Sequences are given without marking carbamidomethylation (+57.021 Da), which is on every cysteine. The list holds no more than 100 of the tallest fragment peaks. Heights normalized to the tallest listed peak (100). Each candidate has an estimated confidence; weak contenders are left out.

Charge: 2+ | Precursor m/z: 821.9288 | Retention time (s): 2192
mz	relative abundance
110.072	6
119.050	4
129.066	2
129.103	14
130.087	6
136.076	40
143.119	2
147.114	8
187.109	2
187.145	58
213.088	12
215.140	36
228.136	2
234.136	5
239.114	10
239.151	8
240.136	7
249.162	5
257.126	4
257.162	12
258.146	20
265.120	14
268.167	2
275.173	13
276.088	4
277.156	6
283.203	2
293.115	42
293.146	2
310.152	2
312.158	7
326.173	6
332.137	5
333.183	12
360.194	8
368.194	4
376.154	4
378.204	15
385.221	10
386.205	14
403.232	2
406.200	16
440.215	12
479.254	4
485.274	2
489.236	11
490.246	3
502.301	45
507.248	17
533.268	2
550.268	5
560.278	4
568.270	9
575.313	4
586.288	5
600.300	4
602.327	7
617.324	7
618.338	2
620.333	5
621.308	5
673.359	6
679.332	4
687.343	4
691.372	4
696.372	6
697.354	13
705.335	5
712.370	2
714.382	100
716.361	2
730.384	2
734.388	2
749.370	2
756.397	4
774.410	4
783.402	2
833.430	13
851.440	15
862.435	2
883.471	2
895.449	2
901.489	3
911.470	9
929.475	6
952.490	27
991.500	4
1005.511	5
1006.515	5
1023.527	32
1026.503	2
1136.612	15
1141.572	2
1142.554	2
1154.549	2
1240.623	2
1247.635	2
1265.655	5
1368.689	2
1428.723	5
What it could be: {"TLYELATHPDVQQK": 0.99}
Modified residues: none
Chemical formula: C73H115N19O24
Error: +4.1 ppm
Cleavages seen: 12 of 13
Protein: Cytochrome P450 3A5 (CYP3A5, P20815)
Position in protein: 317-330
Neutral mass: 1641.843 Da
Fragment matches: y1 at 147.114 | y2 at 275.173 | y3 at 403.232 | y4 at 502.301 | y5 at 617.324 | y6 at 714.382 | y7 at 851.440 | y8 at 952.490 | y9 at 1023.527 | y10 at 1136.612 | y11 at 1265.655 | y12 at 1428.723 | b2 at 215.140 | b3 at 378.204 | b4 at 507.248 | b5 at 620.333 | b6 at 691.372 | b8 at 929.475 | b11 at 1240.623 | b12 at 1368.689 | y1-H2O at 129.103 | y1-NH3 at 130.087 | y2-H2O at 257.162 | y2-NH3 at 258.146 | y3-H2O at 385.221 | y3-NH3 at 386.205 | y4-NH3 at 485.274 | y5-NH3 at 600.300 | y6-H2O at 696.372 | y6-NH3 at 697.354 | y7-H2O at 833.430 | y9-H2O at 1005.511 | y11-H2O at 1247.635 | b3-H2O at 360.194 | b4-H2O at 489.236 | b5-H2O at 602.327 | b6-H2O at 673.359 | b7-H2O at 774.410 | b8-H2O at 911.470 | a2 at 187.145 | a4 at 479.254 | internal PD at 213.088 | internal VQ at 228.136 | internal TH at 239.114 | internal LY-CO at 249.162 | internal QQ at 257.126 | internal YE-CO at 265.120 | internal LY at 277.156 | internal YE at 293.115 | internal ATH at 310.152 | internal PDV at 312.158 | internal LYE at 406.200 | internal PDVQ at 440.215 | imm. H at 110.072 | imm. Y at 136.076 | y9-H2O isotope at 1006.515

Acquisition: Derived from Homo sapiens. Fragmentation used: HCD.